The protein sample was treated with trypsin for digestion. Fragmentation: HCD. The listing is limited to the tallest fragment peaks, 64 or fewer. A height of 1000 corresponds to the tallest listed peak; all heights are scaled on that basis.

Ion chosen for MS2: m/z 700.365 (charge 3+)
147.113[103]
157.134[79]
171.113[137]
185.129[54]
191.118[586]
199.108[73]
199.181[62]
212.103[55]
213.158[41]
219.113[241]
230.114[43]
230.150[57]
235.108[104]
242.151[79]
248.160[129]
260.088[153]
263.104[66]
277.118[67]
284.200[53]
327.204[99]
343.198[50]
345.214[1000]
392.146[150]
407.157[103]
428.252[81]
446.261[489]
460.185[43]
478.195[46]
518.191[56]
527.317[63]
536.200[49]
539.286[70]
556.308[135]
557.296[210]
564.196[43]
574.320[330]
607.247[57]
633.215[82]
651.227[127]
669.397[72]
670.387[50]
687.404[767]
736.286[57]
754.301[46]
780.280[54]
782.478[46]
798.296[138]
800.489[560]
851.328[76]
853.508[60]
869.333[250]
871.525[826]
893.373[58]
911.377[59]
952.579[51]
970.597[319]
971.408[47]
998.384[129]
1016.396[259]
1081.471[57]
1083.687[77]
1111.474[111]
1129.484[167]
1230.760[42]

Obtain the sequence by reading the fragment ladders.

The precursor has m/z 700.365 and charge 3+, which gives a neutral mass of 2098.073 Da.

y series from the C-terminal end, starting value H2O + H+ (19.018):
y1 147.113: +128.095 = K
y2 248.160: +101.047 = T
y3 345.214: +97.054 = P
y4 446.261: +101.047 = T
y5 574.320: +128.059 = Q
y6 687.404: +113.084 = L/I
y7 800.489: +113.085 = L/I
y8 871.525: +71.036 = A
y9 970.597: +99.072 = V
y10 1083.687: +113.090 = L/I
Between the last y ion and the whole peptide (MH+): 1015.39 = unidentified residues

b fragments, read from the N-terminus, starting with one proton (1.007):
b2 219.113: +218.106 = possibly A + F
b? 478.195: +259.082 = possibly C(+57.02) + V, or M + Q
b? 754.301: +276.106 = possibly E + F
b? 869.333: +115.032 = D
b? 1016.396: +147.063 = F
b? 1129.484: +113.088 = L/I

What the steps support is {218.106}{259.082}{276.106}DFLVALLQTPTK; they leave the rest open. L is written for L/I.

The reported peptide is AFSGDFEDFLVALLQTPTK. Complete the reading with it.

The gap of 218.106 is AF, calculated 218.106.
The gap of 259.082 is SGD, calculated 259.080.
The gap of 276.106 is FE, calculated 276.111.
Peptide mass: 2098.062 Da (calculated).

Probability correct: 0.99
Ion assignments: 147.113 = y(1), 248.160 = y(2), 345.214 = y(3), 446.261 = y(4), 574.320 = y(5), 687.404 = y(6), 800.489 = y(7), 871.525 = y(8), 970.597 = y(9), 1083.687 = y(10), 219.113 = b(2), 478.195 = b(5), 754.301 = b(7), 869.333 = b(8), 1016.396 = b(9), 1129.484 = b(10), 230.150 = y(2)-H2O, 327.204 = y(3)-H2O, 428.252 = y(4)-H2O, 556.308 = y(5)-H2O, 557.296 = y(5)-NH3, 669.397 = y(6)-H2O, 782.478 = y(7)-H2O, 853.508 = y(8)-H2O, 952.579 = y(9)-H2O, 460.185 = b(5)-H2O, 607.247 = b(6)-H2O, 851.328 = b(8)-H2O, 998.384 = b(9)-H2O, 1111.474 = b(10)-H2O, 191.118 = a(2), 157.134 = int(AL-CO), 171.113 = int(VA), 185.129 = int(AL), 199.108 = int(TP), 212.103 = int(QT-H2O), 213.158 = int(LV), 230.114 = int(QT), 235.108 = int(FS), 242.151 = int(LQ), 260.088 = int(SGD), 263.104 = int(DF), 277.118 = int(FE), 284.200 = int(LVA), 343.198 = int(LQT), 392.146 = int(DFE), 407.157 = int(FSGD)